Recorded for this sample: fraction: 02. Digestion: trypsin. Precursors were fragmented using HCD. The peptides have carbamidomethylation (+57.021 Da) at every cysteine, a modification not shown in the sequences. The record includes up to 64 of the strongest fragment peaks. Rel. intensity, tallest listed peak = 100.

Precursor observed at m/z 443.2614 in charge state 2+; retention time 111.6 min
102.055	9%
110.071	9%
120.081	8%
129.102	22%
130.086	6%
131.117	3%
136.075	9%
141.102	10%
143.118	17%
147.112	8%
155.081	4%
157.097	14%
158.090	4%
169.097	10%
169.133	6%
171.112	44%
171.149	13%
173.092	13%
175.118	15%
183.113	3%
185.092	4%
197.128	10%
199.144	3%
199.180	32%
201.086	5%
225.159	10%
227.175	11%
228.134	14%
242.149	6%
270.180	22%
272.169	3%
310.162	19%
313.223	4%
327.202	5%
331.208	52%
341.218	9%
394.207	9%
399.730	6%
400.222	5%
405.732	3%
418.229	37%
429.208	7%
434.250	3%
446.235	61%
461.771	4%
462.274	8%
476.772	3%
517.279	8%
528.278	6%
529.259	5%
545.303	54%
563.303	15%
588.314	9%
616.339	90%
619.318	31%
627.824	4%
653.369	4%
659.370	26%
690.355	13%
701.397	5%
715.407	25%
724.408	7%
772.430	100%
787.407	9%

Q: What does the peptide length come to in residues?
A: 9 residues in total.

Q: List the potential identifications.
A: IGVAVN(+0.98)GVR
Confidence: 0.99

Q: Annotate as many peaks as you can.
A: 129.102: int GV-CO | 143.118: a2+ | 157.097: int GV | 158.090: y1-NH3+ | 171.112: b2+ | 175.118: y1+ | 228.134: int GVA | 270.180: b3+ | 313.223: a4+ | 327.202: int GVAV | 331.208: y3+ | 341.218: b4+ | 429.208: y4-NH3+ | 446.235: y4+ | 528.278: y5-NH3+ | 545.303: y5+ | 616.339: y6+ | 715.407: y7+ | 772.430: y8+

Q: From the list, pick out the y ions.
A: y1, y3, y4, y5, y6, y7 and y8.

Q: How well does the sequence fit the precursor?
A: Calculation gives m/z 443.2613, hence an error of +0.3 ppm.